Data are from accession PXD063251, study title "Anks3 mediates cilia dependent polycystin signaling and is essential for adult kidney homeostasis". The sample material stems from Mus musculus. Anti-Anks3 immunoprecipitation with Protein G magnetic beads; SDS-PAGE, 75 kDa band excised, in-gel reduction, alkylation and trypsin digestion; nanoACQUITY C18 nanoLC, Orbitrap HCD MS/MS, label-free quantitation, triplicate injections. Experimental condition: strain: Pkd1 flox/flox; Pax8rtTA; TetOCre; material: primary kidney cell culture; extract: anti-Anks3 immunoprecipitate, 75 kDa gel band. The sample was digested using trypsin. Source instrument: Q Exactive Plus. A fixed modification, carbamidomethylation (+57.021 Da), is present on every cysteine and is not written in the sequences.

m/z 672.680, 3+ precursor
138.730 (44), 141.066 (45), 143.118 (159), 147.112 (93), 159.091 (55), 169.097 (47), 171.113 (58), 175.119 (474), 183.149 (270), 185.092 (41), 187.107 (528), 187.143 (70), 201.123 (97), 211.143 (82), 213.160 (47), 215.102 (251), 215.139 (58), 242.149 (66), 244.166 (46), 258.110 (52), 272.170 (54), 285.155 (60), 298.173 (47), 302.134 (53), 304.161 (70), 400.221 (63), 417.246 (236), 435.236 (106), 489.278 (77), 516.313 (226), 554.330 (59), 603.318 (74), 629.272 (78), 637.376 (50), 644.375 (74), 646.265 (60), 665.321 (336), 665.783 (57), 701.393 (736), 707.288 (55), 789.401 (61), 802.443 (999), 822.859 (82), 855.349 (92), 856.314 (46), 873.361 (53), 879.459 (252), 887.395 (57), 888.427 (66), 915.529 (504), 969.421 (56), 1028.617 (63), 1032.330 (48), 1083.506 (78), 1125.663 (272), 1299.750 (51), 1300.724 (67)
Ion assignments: {"y1": 175.119, "y2": 304.161, "y3": 417.246, "y4": 516.313, "y5": 644.375, "y6": 701.393, "y7": 802.443, "y8": 915.529, "y9": 1028.617, "y10": 1125.663, "b2": 215.102, "b3": 302.134, "b6": 646.265, "y3-NH3": 400.221, "y10-H2O(2+)": 554.330, "b9-H2O": 873.361, "b11-H2O": 1083.506, "a2": 187.107, "internal-PL-CO": 183.149, "internal-SP": 185.092, "internal-LT-CO": 187.143, "internal-PL": 211.143, "internal-VL": 213.160, "internal-LT": 215.139, "internal-QE": 258.110, "internal-GQV": 285.155, "internal-SPL": 298.173}
Top candidate: DVSSQEASSPLLTGQVLER
How sure: 99%
Next best: none
Share of listed intensity explained: 69%; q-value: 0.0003; From protein: Conserved oligomeric Golgi complex subunit 2 (Cog2, Q921L5); Precursor neutral mass: 2015.018 Da; Order taken from the database: D1-V2, S4-E6, A7-S9